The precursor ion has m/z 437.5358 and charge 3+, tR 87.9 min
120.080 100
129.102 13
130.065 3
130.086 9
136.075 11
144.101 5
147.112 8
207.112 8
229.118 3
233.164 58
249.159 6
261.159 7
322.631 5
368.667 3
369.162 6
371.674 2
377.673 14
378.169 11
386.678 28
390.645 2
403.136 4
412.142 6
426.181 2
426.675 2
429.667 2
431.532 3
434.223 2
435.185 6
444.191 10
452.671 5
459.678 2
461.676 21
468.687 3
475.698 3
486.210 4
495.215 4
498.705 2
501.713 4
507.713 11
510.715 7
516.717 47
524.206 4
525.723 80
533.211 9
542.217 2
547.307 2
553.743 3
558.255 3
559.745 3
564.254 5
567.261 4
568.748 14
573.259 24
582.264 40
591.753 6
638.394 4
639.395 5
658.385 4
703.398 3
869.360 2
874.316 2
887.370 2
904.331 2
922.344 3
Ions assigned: -
Call: no confident match
Neutral mass: 1309.586 Da

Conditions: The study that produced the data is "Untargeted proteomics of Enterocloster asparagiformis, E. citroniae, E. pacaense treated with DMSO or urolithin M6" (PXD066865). Recorded for this sample: material: cell lysate; treatment: vehicle (DMSO); time: 4 h. Digestion of the proteins employed trypsin. Instrument | Orbitrap Fusion.